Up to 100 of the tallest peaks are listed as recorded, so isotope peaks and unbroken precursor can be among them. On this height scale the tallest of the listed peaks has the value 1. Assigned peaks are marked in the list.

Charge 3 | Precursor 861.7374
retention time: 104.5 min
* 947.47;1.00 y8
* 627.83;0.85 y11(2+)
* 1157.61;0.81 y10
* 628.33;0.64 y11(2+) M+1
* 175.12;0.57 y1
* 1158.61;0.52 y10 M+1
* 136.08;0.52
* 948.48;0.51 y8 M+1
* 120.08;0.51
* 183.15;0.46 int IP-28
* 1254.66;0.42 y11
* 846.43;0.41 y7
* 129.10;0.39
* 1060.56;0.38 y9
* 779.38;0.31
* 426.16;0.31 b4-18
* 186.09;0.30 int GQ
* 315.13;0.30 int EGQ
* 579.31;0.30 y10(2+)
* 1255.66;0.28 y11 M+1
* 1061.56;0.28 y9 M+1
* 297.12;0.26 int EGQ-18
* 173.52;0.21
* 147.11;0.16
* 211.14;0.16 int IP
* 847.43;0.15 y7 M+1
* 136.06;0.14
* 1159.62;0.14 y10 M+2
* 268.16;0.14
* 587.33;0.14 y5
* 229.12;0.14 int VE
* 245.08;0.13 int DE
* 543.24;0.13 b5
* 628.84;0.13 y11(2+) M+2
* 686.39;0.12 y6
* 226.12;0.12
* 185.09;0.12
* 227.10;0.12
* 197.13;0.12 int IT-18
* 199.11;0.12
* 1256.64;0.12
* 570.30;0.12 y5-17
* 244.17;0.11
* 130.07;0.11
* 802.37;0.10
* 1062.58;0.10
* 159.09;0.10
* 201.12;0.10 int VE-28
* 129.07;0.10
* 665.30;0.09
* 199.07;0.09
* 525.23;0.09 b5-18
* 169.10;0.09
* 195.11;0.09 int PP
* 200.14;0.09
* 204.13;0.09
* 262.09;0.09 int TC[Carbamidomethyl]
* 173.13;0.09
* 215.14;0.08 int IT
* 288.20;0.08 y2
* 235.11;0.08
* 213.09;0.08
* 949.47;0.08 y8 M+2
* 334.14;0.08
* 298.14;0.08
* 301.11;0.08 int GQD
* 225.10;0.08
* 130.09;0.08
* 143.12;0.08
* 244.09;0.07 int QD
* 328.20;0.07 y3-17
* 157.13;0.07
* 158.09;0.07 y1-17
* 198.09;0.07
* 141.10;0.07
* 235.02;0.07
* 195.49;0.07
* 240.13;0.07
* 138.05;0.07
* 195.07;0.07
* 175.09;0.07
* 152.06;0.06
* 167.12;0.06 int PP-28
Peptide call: EEGQVEGQDEDIPPITC[Carbamidomethyl]VQNGLR
Match confidence: very likely, 90%
Modified residues: carbamidomethylation on C17
Formula: C106H171N31O42S
Calculated monoisotopic mass: 2582.1919 Da
Mass error: -0.6 ppm
Share of listed intensity explained: 67%
Backbone bonds with an ion: 10 of 22
Residues the ladder does not order: E1-V5, E6-I12, Q19-G21

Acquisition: The sample comes from Homo sapiens. Quiescent primary human fibroblasts were switched to isotopically labeled amino acid medium to check that the precursor amino acid pool is fully labeled before the first time point of a protein turnover study. Wild-type cells were collected at several times after the switch to follow the isotopic labeling of peptides. Confluent quiescent fibroblasts switched to labeled medium; cell pellets lysed, reduced, alkylated, acetone-precipitated and trypsin-digested; nano-LC-MS/MS in data-dependent mode on a Q Exactive, analysis of isotopic envelopes and label incorporation. Sample details: strain: primary fibroblasts; material: cell pellet; genotype: wild type; time: 0 days of labeling; growth state: confluent quiescent. For these spectra the fragmentation method was HCD.